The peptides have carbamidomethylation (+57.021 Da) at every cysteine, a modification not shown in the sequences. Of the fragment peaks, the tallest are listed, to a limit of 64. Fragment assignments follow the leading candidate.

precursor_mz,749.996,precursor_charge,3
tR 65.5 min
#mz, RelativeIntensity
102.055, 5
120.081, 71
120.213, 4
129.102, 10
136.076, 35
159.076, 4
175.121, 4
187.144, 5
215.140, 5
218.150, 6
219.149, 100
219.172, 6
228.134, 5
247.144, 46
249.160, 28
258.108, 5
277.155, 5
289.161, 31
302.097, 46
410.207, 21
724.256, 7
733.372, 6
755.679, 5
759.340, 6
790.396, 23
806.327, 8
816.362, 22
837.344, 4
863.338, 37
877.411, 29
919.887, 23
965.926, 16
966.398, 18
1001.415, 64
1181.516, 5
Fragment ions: 102.06 = Imm-E; 120.08 = Imm-F; 136.08 = Imm-Y; 159.08 = int(AS); 175.12 = y1; 219.15 = a2; 228.13 = int(IN); 247.14 = b2; 249.16 = int(YI-CO); 277.16 = int(YI); 289.16 = y2; 410.21 = b3; 724.26 = y5; 806.33 = y13^2; 837.34 = y6; 863.34 = y14^2; 919.89 = y15^2; 1001.42 = y16^2; 1181.52 = y9
Best match: FVYINDDEASKELCCDNR
Match confidence: firm, 99%
Formula: C93H142N26O35S2
Theoretical neutral mass: 2246.9572 Da
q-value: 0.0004
Residues whose order the peaks leave open: F1-V2, D6-A9, S10-E12, C14-D16

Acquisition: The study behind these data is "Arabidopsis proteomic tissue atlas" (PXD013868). This sample is of Arabidopsis thaliana origin. Recorded for this sample: strain: Columbia-0; genotype: wild type. The proteins were cleaved with trypsin. Tandem mass spectra were obtained on Q Exactive HF by means of HCD fragmentation.